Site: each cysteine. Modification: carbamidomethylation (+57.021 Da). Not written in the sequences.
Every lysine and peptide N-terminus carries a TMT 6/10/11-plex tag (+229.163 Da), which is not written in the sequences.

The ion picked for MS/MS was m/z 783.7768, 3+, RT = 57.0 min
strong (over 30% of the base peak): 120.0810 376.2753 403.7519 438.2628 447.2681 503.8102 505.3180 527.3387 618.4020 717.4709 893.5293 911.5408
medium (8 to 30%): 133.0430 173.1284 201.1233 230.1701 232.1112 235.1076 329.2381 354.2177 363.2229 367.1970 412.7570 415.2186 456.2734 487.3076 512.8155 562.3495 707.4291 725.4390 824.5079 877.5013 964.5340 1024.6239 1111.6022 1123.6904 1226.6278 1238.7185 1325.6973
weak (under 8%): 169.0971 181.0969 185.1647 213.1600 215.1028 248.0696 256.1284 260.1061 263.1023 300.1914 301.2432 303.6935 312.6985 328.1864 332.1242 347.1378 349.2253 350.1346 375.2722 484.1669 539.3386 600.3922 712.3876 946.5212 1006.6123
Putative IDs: {"VPTPTVSIVDFSCVLEK": "99%"}
Mods: only the fixed ones
Formula: C101[13C]8H179N21[15N]2O31S
Theoretical neutral mass: 2348.3067 Da
Explained intensity: 71%
Bonds covered: 14 of 16
Protein match: Glyceraldehyde-3-phosphate dehydrogenase (gap, A0A6P1ZJK8)
Organism: Oceanidesulfovibrio marinus
Observed mass: 2348.309 Da
Residues whose order the peaks leave open: P2-T3, P4-T5
Ion assignments: 120.0810 [Imm-F] | 133.0430 [Imm-C(cam)] | 173.1284 [TV-CO internal] | 185.1647 [IV-CO internal] | 201.1233 [TV internal] | 213.1600 [IV internal] | 215.1028 [VD internal] | 230.1701 [tag ion] | 232.1112 [CV-CO internal] | 235.1076 [FS internal] | 248.0696 [SC internal] | 260.1061 [CV internal] | 263.1023 [DF internal] | 300.1914 [VSI internal] | 301.2432 [a_1] | 328.1864 [IVD internal] | 329.2381 [b_1] | 332.1242 [DFS-H2O internal] | 347.1378 [SCV internal] | 350.1346 [DFS internal] | 376.2753 [y_1] | 415.2186 [SIVD internal] | 487.3076 [y_2-H2O] | 505.3180 [y_2] | 527.3387 [b_3] | 600.3922 [y_3-H2O] | 618.4020 [y_3] | 707.4291 [b_5-H2O] | 717.4709 [y_4] | 725.4390 [b_5] | 824.5079 [b_6] | 877.5013 [y_5] | 893.5293 [b_7-H2O] | 911.5408 [b_7] | 946.5212 [y_6-H2O] | 964.5340 [y_6] | 1006.6123 [b_8-H2O] | 1024.6239 [b_8] | 1111.6022 [y_7] | 1123.6904 [b_9] | 1226.6278 [y_8] | 1238.7185 [b_10] | 1325.6973 [y_9]

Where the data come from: Species sampled: Oceanidesulfovibrio marinus. Protease: trypsin. MS/MS on Q Exactive Plus, fragmentation by HCD.